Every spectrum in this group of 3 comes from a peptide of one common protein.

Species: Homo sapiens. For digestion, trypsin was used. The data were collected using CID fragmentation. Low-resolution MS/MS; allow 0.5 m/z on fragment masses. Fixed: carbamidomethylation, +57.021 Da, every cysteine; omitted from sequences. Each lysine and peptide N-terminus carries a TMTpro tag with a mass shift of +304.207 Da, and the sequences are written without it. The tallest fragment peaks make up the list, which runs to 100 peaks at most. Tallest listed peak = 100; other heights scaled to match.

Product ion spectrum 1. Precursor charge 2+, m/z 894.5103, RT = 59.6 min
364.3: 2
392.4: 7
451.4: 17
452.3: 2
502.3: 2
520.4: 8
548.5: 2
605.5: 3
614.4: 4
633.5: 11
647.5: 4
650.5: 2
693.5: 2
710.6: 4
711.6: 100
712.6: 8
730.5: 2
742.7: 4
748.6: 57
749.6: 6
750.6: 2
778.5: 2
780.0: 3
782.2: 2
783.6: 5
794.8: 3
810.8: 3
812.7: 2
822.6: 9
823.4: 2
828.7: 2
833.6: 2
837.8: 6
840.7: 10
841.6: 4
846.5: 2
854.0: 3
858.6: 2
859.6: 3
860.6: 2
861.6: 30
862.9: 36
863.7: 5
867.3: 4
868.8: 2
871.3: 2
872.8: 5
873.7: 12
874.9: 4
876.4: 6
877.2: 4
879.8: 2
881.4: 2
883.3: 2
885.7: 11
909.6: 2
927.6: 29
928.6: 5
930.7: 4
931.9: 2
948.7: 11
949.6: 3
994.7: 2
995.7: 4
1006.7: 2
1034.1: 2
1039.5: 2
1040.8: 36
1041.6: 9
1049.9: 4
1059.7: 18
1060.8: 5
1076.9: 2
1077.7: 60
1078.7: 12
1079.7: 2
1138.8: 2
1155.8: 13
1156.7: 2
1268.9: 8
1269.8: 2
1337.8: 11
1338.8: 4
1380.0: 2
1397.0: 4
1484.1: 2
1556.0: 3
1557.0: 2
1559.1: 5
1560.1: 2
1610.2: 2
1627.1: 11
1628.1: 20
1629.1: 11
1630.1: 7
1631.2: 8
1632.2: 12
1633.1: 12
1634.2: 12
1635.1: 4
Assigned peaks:
b1 392.4
y1 451.4
y1 iso1 452.3
b2 520.4
a3 605.5
y2 614.4
b3 633.5
y3 711.6
y3 iso1 712.6
b4-H2O 730.5
b4 748.6
b4 iso1 749.6
y4-H2O 822.6
y4-H2O iso1 823.4
y4 840.7
y4 iso1 841.6
b5 861.6
prec-H2O^2 885.7
y5-H2O 909.6
y5 927.6
y5 iso1 928.6
b6-H2O 930.7
b6 948.7
b6 iso1 949.6
y6 1040.8
y6 iso1 1041.6
b7-H2O 1059.7
b7 1077.7
b7 iso1 1078.7
y7 1155.8
y8 1268.9
y8 iso1 1269.8
b9 1337.8
b9 iso1 1338.8
y9 1397.0
Candidates, best first: {"SQLDISEPYK": "99%"}

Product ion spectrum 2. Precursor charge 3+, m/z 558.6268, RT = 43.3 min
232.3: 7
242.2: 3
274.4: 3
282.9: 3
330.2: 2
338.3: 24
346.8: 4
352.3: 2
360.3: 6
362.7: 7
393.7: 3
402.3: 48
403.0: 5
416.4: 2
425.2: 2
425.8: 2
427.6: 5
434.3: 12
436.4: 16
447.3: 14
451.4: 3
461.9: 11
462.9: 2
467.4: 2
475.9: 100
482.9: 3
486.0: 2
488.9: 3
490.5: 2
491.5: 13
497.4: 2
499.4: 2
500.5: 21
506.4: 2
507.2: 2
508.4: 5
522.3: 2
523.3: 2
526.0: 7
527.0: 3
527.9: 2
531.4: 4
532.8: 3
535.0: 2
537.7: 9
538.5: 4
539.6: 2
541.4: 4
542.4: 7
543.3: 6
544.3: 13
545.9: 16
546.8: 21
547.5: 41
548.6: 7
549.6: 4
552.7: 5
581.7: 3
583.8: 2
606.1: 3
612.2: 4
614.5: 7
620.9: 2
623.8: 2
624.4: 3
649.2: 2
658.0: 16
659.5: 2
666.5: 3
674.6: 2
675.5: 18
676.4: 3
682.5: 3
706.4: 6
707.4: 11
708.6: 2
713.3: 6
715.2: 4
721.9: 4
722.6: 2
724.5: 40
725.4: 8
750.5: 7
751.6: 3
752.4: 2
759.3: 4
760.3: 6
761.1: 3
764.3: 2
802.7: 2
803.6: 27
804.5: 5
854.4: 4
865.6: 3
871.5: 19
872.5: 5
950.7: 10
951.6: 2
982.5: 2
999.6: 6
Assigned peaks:
y2 232.3
b3^2 338.3
y3 360.3
y6^2 362.7
b4^2 402.3
b1 434.3
y7^2 436.4
y4 447.3
b5^2 475.9
y8-H2O^2 491.5
y8^2 500.5
y5-NH3 544.3
b2 547.5
b2 iso1 548.6
b8^2 658.0
b3 675.5
b3 iso1 676.4
y6-NH3 707.4
y6 724.5
y6 iso1 725.4
b4 803.6
b4 iso1 804.5
y7 871.5
y7 iso1 872.5
b5 950.7
b5 iso1 951.6
y8 999.6
Candidates, best first: {"ELQQFYNSQGR": "99%"}

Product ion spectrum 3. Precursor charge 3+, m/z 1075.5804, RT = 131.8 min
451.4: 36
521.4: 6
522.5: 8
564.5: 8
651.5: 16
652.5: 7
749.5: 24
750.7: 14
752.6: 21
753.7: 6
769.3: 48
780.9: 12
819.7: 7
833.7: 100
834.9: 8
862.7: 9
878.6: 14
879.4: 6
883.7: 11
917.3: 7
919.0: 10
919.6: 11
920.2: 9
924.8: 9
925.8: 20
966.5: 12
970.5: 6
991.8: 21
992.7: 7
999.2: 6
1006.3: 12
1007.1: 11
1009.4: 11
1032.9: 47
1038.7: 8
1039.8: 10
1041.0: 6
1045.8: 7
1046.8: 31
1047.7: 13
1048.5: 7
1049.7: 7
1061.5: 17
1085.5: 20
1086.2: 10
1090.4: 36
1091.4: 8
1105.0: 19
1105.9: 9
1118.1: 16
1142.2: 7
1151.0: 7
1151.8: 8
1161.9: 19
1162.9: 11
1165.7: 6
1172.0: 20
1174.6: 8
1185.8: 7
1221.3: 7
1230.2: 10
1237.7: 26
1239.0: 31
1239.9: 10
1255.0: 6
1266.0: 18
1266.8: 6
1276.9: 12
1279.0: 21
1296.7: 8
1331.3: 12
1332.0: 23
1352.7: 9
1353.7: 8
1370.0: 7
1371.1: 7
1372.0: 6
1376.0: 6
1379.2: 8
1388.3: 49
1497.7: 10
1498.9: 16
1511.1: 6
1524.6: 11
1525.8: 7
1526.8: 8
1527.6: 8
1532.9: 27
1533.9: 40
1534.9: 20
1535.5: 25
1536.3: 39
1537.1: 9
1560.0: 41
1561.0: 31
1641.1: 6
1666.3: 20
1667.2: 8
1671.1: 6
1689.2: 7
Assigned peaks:
y1 451.4
b2 521.4
y2 564.5
b4 749.5
b4 iso1 750.7
y4 752.6
y4 iso1 753.7
b8^2 769.3
y11^2 780.9
b9^2 833.7
b5 878.6
y5 883.7
b11^2 925.8
b12-H2O^2 966.5
b6 991.8
b6 iso1 992.7
b13^2 1032.9
y6 1046.8
y6 iso1 1047.7
y13^2 1061.5
b14^2 1090.4
b7 1105.0
b7 iso1 1105.9
y14^2 1118.1
y7 1161.9
y7 iso1 1162.9
b15^2 1172.0
y15^2 1174.6
y16^2 1239.0
b17^2 1266.0
y8 1276.9
b18^2 1331.3
y9 1376.0
y11 1560.0
y11 iso1 1561.0
b9 1666.3
b9 iso1 1667.2
y12-H2O 1671.1
Candidates, best first: {"SEIDELIKEPSVDDYMGMIK": "99%"}

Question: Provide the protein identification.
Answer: Interferon regulatory factor 8 (IRF8, Q02556).

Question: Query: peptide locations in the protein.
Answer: SQLDISEPYK (99-108), SEIDELIKEPSVDDYMGMIK (141-160), ELQQFYNSQGR (330-340).

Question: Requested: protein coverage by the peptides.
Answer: They account for 41 of the protein's 426 residues (10%).